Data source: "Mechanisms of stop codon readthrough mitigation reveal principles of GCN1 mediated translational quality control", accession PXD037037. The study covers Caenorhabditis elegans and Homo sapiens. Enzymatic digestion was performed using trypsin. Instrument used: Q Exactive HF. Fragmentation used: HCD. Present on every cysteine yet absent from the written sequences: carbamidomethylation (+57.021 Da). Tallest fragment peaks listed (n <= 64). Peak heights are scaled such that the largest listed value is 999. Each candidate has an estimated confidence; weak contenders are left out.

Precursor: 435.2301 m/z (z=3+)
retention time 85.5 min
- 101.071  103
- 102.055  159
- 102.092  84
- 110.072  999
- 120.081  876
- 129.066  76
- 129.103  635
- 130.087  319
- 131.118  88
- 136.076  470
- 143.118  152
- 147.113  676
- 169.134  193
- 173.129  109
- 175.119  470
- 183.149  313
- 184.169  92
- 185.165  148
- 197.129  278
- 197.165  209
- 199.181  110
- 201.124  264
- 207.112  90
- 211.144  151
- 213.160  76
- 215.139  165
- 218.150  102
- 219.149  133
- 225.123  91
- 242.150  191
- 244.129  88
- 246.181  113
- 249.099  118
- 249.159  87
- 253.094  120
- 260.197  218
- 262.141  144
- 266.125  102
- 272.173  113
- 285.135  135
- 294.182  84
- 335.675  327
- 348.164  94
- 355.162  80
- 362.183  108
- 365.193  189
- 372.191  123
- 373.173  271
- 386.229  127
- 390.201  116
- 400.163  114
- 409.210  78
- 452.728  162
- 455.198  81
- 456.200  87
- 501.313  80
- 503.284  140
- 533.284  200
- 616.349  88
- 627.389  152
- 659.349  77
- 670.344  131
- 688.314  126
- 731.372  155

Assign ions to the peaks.
147.113 y_1+ +K
262.141 y_2+ +D
390.201 y_3+ +Q
503.284 y_4+ +I
244.129 b_2+ +KD
373.173 b_3+ +E
688.314 b_6+ +LSD
129.103 y_1-H2O+
130.087 y_1-NH3+
372.191 y_3-H2O+
355.162 b_3-H2O+
101.071 Q immonium
102.055 E immonium

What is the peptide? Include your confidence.
KDELSDLIQDK (prob. 0.99)

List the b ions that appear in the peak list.
b2, b3 and b6.